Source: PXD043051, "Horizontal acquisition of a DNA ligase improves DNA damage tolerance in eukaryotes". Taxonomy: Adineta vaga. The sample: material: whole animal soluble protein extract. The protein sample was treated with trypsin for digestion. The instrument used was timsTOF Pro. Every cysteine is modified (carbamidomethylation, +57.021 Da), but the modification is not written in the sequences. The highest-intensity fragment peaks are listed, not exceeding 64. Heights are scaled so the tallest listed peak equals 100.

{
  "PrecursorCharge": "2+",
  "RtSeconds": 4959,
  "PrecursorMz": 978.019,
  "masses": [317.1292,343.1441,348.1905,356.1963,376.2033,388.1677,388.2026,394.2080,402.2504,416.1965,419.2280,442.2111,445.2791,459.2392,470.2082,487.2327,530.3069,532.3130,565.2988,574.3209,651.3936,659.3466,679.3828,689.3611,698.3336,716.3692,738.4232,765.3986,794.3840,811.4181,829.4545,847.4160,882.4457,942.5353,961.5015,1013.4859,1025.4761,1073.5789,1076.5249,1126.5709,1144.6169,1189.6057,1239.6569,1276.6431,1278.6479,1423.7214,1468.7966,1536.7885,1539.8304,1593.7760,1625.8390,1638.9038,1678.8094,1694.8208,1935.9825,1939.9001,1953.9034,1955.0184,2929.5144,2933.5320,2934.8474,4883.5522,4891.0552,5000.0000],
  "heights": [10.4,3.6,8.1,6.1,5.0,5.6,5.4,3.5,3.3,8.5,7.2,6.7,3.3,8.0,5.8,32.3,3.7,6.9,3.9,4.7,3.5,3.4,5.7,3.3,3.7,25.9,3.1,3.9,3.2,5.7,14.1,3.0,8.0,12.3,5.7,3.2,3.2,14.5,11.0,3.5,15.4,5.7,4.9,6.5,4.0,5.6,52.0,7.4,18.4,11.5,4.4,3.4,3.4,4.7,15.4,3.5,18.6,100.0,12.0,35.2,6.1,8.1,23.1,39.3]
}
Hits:
1) MGQVAPNLAMLIGEQVGAR: firm, 99%
PTMs: none | Intensity explained: 54% | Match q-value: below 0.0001 | Precursor neutral mass: 1954.023 Da
What each peak is: 402.2504 [y4], 530.3069 [y5], 659.3466 [y6], 716.3692 [y7], 829.4545 [y8], 942.5353 [y9], 1073.5789 [y10], 1144.6169 [y11], 1468.7966 [y14], 1539.8304 [y15], 1638.9038 [y16], 317.1292 [b3], 416.1965 [b4], 487.2327 [b5], 698.3336 [b7], 811.4181 [b8], 882.4457 [b9], 1013.4859 [b10], 1126.5709 [b11], 1239.6569 [b12], 470.2082 [b5-NH3], 794.3840 [b8-NH3], 388.2026 [a4], 459.2392 [a5], 1955.0184 [precursor], 356.1963 [internal-GQVA]